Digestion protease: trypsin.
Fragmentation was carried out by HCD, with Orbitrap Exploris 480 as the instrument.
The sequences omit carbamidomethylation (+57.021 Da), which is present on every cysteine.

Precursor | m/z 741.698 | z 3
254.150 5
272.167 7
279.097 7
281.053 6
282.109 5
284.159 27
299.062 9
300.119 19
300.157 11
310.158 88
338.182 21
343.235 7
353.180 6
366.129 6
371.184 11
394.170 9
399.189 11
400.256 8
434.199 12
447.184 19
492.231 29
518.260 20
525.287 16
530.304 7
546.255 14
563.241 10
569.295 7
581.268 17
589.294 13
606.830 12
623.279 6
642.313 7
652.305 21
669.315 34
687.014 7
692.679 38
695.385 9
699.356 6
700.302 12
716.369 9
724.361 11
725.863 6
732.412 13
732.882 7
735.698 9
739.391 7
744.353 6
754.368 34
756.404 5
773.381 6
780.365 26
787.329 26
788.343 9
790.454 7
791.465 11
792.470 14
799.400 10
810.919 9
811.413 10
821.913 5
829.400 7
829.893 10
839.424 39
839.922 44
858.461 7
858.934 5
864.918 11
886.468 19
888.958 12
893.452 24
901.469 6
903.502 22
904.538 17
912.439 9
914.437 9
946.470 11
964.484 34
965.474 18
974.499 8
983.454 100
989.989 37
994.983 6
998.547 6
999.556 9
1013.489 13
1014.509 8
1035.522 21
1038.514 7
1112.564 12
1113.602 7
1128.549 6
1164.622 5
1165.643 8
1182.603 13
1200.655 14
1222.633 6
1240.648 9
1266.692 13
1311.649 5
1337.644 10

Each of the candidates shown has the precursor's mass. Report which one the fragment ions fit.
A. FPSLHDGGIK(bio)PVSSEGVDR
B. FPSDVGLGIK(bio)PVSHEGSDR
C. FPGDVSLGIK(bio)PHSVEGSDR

B - FPSDVGLGIK(bio)PVSHEGSDR.

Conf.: fairly high, 90%
Annotated peaks: 282.109 is internal PSD-H2O, 284.159 is internal PVS, 300.119 is internal PSD, 394.170 is y7^2, 399.189 is internal PSDV, 434.199 is y4, 447.184 is b4, 492.231 is y9^2, 518.260 is a5, 525.287 is internal GIK(bio), 546.255 is b5, 563.241 is y5, 569.295 is internal PSDVGL, 669.315 is y10^2, 692.679 is y18^3, 700.302 is y6, 716.369 is b7, 725.863 is y11^2, 735.698 is parent-H2O^3, 754.368 is y12^2, 773.381 is b8, 787.329 is y7, 810.919 is y13^2, 821.913 is b14-H2O^2, 839.424 is y14^2, 839.922 is y14^2 iso1, 886.468 is b9, 888.958 is y15^2, 946.470 is y16^2, 983.454 is y9, 989.989 is y17^2, 1038.514 is y18^2, 1222.633 is b10-H2O, 1240.648 is b10, 1337.644 is y10